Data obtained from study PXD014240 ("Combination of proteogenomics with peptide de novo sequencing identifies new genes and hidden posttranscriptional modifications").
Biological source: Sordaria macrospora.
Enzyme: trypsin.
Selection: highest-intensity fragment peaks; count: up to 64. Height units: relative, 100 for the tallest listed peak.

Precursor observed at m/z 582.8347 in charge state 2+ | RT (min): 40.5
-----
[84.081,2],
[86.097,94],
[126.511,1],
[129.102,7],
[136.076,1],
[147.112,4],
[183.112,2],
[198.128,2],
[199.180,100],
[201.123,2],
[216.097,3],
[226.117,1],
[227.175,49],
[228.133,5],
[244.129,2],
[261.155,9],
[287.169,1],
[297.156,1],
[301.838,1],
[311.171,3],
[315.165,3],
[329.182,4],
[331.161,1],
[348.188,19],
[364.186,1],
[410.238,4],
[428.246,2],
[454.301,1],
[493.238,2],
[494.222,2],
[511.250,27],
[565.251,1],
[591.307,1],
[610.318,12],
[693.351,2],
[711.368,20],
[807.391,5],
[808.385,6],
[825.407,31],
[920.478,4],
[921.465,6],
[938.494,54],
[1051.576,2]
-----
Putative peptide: LIINTVYSNK (high, 99%)
Molecular formula: C53H89N13O16; Precursor error: -0.2 ppm; Explained intensity: 97%; Protein's organism: Sordaria macrospora; Neutral mass: 1163.655 Da; Order taken from the database: none
Matched peaks: 84.081 (imm(K-NH3)), 86.097 (imm(L/I)), 129.102 (y1-H2O), 136.076 (imm(Y)), 147.112 (y1), 183.112 (int(TV-H2O)), 199.180 (a2), 201.123 (int(TV)), 216.097 (int(NT)), 227.175 (b2), 228.133 (int(IN)), 244.129 (y2-NH3), 261.155 (y2), 297.156 (int(NTV-H2O)), 311.171 (int(INT-H2O)), 315.165 (int(NTV)), 329.182 (int(INT)), 331.161 (y3-NH3), 348.188 (y3), 364.186 (int(TVY)), 454.301 (b4), 493.238 (y4-H2O), 494.222 (y4-NH3), 511.250 (y4), 610.318 (y5), 693.351 (y6-H2O), 711.368 (y6), 807.391 (y7-H2O), 808.385 (y7-NH3), 825.407 (y7), 920.478 (y8-H2O), 921.465 (y8-NH3), 938.494 (y8), 1051.576 (y9)